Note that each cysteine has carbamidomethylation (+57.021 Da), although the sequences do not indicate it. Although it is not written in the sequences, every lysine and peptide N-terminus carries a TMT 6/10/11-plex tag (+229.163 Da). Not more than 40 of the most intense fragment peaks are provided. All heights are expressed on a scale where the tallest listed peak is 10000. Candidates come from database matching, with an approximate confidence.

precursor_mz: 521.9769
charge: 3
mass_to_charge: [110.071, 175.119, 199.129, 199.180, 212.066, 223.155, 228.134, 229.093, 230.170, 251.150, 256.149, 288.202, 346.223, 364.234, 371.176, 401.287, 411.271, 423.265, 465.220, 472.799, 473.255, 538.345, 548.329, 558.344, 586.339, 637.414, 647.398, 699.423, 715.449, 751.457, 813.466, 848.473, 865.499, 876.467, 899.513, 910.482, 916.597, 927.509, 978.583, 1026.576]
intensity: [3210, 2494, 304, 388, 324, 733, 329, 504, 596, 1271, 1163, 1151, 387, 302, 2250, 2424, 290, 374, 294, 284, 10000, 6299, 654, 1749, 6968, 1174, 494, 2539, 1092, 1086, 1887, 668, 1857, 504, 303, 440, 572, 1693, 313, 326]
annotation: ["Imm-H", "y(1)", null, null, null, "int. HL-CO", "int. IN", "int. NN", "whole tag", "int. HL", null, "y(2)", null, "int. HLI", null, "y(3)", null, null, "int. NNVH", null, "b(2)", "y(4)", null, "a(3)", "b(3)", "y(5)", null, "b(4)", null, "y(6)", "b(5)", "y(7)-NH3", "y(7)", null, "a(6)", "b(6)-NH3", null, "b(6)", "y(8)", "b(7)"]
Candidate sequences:
1. QDIINNVHLIR, 0.99
Modifications: only the fixed ones
Chemical formula: C66[13C]4H119N20[15N]O19
Monoisotopic mass: 1562.9096 Da
Mass error: -0.4 ppm
Share of listed intensity explained: 85%
Cleavages seen: 9 of 10
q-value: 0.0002
From protein: Heat-inducible transcription repressor HrcA (hrcA, P68794)
Neutral mass: 1562.909 Da
Order not fixed by the main ion series: Q1-D2

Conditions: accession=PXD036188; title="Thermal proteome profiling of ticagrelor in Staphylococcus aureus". The sample is from Staphylococcus aureus. Sample details: tmt mix: ticagrelor doses and temperatures (2D thermal proteome profiling). Digested with trypsin. Run on Q Exactive.